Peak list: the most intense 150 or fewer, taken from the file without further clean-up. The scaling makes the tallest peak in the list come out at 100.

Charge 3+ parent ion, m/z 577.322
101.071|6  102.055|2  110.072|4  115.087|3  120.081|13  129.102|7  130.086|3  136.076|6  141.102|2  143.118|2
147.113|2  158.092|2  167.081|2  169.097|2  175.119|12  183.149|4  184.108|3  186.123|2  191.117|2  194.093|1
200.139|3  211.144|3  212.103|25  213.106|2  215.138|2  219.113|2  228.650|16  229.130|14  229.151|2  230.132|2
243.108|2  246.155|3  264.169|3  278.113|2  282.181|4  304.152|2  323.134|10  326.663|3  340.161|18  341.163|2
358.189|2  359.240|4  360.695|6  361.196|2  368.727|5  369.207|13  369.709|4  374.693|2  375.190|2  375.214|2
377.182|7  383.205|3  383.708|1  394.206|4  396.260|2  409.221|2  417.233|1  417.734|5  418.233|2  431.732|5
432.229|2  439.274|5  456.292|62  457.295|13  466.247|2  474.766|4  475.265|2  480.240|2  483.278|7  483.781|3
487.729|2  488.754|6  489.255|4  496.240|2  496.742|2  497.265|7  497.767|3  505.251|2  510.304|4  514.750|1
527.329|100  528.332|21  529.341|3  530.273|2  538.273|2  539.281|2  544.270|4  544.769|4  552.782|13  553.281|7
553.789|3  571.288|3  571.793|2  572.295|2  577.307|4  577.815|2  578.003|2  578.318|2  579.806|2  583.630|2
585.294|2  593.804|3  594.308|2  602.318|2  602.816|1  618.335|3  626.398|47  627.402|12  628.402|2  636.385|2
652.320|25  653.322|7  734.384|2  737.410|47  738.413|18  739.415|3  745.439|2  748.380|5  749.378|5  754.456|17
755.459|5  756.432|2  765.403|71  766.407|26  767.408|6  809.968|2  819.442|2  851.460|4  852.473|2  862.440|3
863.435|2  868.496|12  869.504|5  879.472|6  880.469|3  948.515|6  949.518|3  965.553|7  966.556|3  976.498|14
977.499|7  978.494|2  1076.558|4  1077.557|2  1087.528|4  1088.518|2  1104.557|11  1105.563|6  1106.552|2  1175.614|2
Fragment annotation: y1 175.12, y2 246.16, y3 359.24, y4 456.29, y4²⁺ 228.65, y5 527.33, y5²⁺ 264.17, y6 626.40, y7 754.46, y8 868.50, y9 965.55, y9²⁺ 483.28, b2 219.11, b3 375.21, b4 538.27, b5 652.32, b5²⁺ 326.66, b6 765.40, b6²⁺ 383.21, b7²⁺ 431.73, b8 976.50, b8²⁺ 488.75, b9 1104.56, b9²⁺ 552.78, b10²⁺ 602.32, y1-NH3 158.09, y2-NH3 229.13, y5-NH3 510.30, y9-NH3²⁺ 474.77, b3-NH3 358.19, b6-NH3 748.38, b6-NH3²⁺ 374.69, b8-NH3²⁺ 480.24, b9-NH3 1087.53, b9-NH3²⁺ 544.27, b10-NH3²⁺ 593.80, b13-NH3²⁺ 734.38, a2 191.12, a6 737.41, a9 1076.56, int. AP-CO 141.10, int. AP 169.10, int. LP-CO 183.15, int. PN-CO 184.11, int. LP 211.14, int. PN 212.10, int. NQ 243.11, int. YN 278.11, int. APL 282.18, int. PNQ 340.16, int. ARYN 505.25, immonium Q 101.07, immonium F 120.08, immonium Y 136.08, int. PN M+1 213.11, y4²⁺ M+1 229.15, y2-NH3 M+1 230.13, int. PNQ M+1 341.16, b6²⁺ M+1 383.71, b7²⁺ M+1 432.23, y4 M+1 457.30, y9-NH3²⁺ M+1 475.27, y9²⁺ M+1 483.78, b8²⁺ M+1 489.26, y5 M+1 528.33, b9-NH3²⁺ M+1 544.77, b9²⁺ M+1 553.28, b10-NH3²⁺ M+1 594.31, b10²⁺ M+1 602.82, y6 M+1 627.40, y6 M+2 628.40, b5 M+1 653.32, a6 M+1 738.41, a6 M+2 739.42, y7 M+1 755.46, b6 M+1 766.41, b6 M+2 767.41, y8 M+1 869.50, y9 M+1 966.56, b8 M+1 977.50, b8 M+2 978.49, a9 M+1 1077.56, b9 M+1 1105.56
Suggested sequence: FARYNLPNQVAPLAR
Confidence: confident
Modified residues: none; Elemental formula: C79H124N24O20; Monoisotopic mass: 1728.9424 Da; Cleavages seen: 13 of 14; Protein's organism: Homo sapiens; Measured neutral mass: 1728.944 Da; Residues whose order the peaks leave open: F1-A2

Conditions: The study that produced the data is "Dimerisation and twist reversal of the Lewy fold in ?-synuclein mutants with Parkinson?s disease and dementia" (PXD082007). Organism: Homo sapiens. Conditions of this sample: material: brain; extract: sarkosyl-insoluble fraction; clinical group: Parkinson's disease; method: label-free LC-MS/MS, Q Exactive Plus. Digest: trypsin. Method used for fragmentation: HCD.